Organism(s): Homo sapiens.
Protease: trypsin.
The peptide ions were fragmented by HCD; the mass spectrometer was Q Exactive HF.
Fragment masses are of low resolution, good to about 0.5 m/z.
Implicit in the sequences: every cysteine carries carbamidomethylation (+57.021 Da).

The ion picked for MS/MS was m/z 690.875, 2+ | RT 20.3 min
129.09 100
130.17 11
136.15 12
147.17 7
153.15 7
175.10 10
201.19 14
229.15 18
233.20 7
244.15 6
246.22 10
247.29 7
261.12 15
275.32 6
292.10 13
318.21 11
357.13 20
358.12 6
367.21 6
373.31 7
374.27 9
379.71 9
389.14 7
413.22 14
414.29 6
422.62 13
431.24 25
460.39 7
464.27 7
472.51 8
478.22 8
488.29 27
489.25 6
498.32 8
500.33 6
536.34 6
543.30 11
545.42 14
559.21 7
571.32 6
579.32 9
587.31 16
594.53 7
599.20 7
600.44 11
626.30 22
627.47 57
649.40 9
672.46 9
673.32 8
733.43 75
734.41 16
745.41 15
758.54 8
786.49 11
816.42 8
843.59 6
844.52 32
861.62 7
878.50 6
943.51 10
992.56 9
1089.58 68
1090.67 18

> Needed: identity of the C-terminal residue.
It is lysine (K).

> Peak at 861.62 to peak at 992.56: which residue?
Gap of 130.94 observed, consistent with residue mass 131.04 for methionine (M).

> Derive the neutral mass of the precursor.
Neutral mass: 1379.735 Da; formula: (m/z − 1.00728) × 2.

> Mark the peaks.
129.09 → y1-18
147.17 → y1
229.15 → y2-17
246.22 → y2
275.32 → b2-17
292.10 → b2
367.21 → y7^2+
389.14 → b3
431.24 → y8^2+
464.27 → y4-18
545.42 → y10^2+
579.32 → y5
733.43 → y7
734.41 → y7 13C
745.41 → b6
844.52 → y8-17
861.62 → y8
992.56 → y9
1089.58 → y10
1090.67 → y10 13C

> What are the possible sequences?
1) YKPMQPGPHVVK (very high)

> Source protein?
Filamin-B (FLNB, O75369), residues 418 to 429.

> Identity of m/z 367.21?
Assignment for m/z 367.21: y7^2+, i.e. the last 7 residues (PGPHVVK), charge 2+.